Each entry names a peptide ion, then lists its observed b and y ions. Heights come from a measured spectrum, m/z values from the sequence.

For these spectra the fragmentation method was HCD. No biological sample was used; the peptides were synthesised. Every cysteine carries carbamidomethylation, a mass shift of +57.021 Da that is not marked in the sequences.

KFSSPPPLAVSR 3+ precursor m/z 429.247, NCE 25
"175.119","4.0" (y1)
"216.632","2.0" (y4 2+)
"262.151","8.0" (y2)
"274.147","28.0" (b5 2+)
"321.700","6.0" (y6 2+)
"322.674","44.0" (b6 2+)
"361.219","18.0" (y3)
"370.227","9.0" (y7 2+)
"371.200","14.0" (b7 2+)
"418.753","6.0" (y8 2+)
"427.742","2.0" (b8 2+)
"432.257","70.0" (y4)
"450.235","40.0" (b4)
"463.261","1.0" (b9 2+)
"545.341","39.0" (y5)
"547.287","64.0" (b5)
"642.393","100.0" (y6)
"644.340","7.0" (b6)
"739.446","11.0" (y7)
"854.477","5.0" (b8)
"925.514","2.0" (b9)

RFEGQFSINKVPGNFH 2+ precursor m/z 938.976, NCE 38
"156.077","100.0" (y1)
"303.145","33.0" (y2)
"304.177","3.0" (b2)
"417.188","12.0" (y3)
"433.219","18.0" (b3)
"474.210","12.0" (y4)
"490.241","5.0" (b4)
"571.262","57.0" (y5)
"604.315","2.0" (b10 2+)
"618.299","11.0" (b5)
"653.849","6.0" (b11 2+)
"670.331","3.0" (y6)
"765.368","8.0" (b6)
"852.400","14.0" (b7)
"965.484","11.0" (b8)
"1079.527","33.0" (b9)
"1207.622","49.0" (b10)
"1306.690","10.0" (b11)
"1460.765","2.0" (b13)
"1574.807","3.0" (b14)

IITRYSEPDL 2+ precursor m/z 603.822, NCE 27
"132.102","6.2" (y1)
"227.175","12.5" (b2)
"344.182","56.2" (y3)
"734.420","12.5" (b6)
"863.462","100.0" (b7)
"980.468","37.5" (y8)
"1075.542","25.0" (b9)
"1093.552","6.2" (y9)

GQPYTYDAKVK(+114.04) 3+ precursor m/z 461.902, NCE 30
"186.087","100.0" (b2)
"261.156","27.0" (y1)
"280.182","2.0" (y4 2+)
"360.224","26.0" (y2)
"488.319","22.0" (y3)
"559.356","40.0" (y4)
"599.809","33.0" (y9 2+)
"674.383","35.0" (y5)
"837.446","42.0" (y6)
"938.494","76.0" (y7)
"1101.557","24.0" (y8)

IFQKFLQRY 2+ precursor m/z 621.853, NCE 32
"182.081","43.0" (y1)
"261.160","28.0" (b2)
"338.182","8.0" (y2)
"389.218","13.0" (b3)
"427.748","11.0" (y6 2+)
"466.241","18.0" (y3)
"491.777","11.0" (y7 2+)
"517.313","6.0" (b4)
"531.316","9.0" (b8 2+)
"565.311","62.0" (y8 2+)
"579.325","38.0" (y4)
"664.382","7.0" (b5)
"726.393","100.0" (y5)
"777.466","3.0" (b6)
"854.488","87.0" (y6)
"982.547","74.0" (y7)
"1129.615","14.0" (y8)

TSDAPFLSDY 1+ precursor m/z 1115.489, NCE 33
"182.081","16.0" (y1)
"189.087","17.0" (b2)
"297.108","45.0" (y2)
"304.114","100.0" (b3)
"375.151","69.0" (b4)
"384.140","25.0" (y3)
"472.204","51.0" (b5)
"497.224","26.0" (y4)
"619.272","25.0" (b6)
"644.293","8.0" (y5)
"732.356","13.0" (b7)
"741.345","90.0" (y6)
"812.383","7.0" (y7)
"819.388","3.0" (b8)
"934.415","1.0" (b9)